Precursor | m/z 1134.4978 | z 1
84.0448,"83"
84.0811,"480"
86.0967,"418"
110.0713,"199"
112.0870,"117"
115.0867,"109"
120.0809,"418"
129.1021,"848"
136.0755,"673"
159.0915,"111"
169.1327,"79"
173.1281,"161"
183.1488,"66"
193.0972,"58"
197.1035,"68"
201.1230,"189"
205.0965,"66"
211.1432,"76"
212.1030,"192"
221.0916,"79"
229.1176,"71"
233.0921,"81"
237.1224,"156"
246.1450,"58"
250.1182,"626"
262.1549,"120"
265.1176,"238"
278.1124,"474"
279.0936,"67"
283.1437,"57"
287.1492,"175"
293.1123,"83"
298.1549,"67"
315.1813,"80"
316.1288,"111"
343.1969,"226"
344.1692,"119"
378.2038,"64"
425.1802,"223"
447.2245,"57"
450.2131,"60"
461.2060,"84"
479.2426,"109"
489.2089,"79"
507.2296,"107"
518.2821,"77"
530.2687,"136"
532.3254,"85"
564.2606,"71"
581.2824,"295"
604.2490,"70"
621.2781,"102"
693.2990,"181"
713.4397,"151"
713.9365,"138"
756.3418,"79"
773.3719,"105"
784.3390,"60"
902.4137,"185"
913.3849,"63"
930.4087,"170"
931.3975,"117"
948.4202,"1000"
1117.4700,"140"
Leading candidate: NYFRGYEW (high, 99%)
Monoisotopic mass: 1133.4930 Da
Precursor mass error: -2.2 ppm
Explained intensity: 37%
Backbone bonds with an ion: 4 of 7
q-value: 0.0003
Measured neutral mass: 1133.491 Da
Residues whose order the peaks leave open: N1-Y2, G5-E7
Fragment ions: y1+ (205.0965), b2+ (278.1124), b3+ (425.1802), b4+ (581.2824), b7+ (930.4087), y2-H2O+ (316.1288), y5-NH3+ (693.2990), b4-NH3+ (564.2606), b5-NH3+ (621.2781), b6-NH3+ (784.3390), b7-NH3+ (913.3849), a2+ (250.1182), a7+ (902.4137), prec-NH3+ (1117.4700), imm. E-H2O (84.0448), imm. R-NH3 (112.0870), imm. F (120.0809), imm. Y (136.0755), imm. W (159.0915)

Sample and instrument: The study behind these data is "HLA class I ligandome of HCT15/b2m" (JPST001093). Sample species: Homo sapiens. Immunopeptidomics study profiling the HLA class I ligandome (peptides presented by HLA class I) of the colorectal cancer cell line HCT15 carrying beta-2-microglobulin (HCT15/b2m). HLA class I complexes were immunoprecipitated with the W6/32 antibody and the eluted peptides analysed by LC-MS/MS; a single run is deposited. HLA class I complexes immunoprecipitated from cells with W6/32 antibody; bound peptides eluted and analysed by LC-MS/MS on a Q Exactive. There was no protease digestion in this experiment. The experiment used Q Exactive as its mass spectrometer.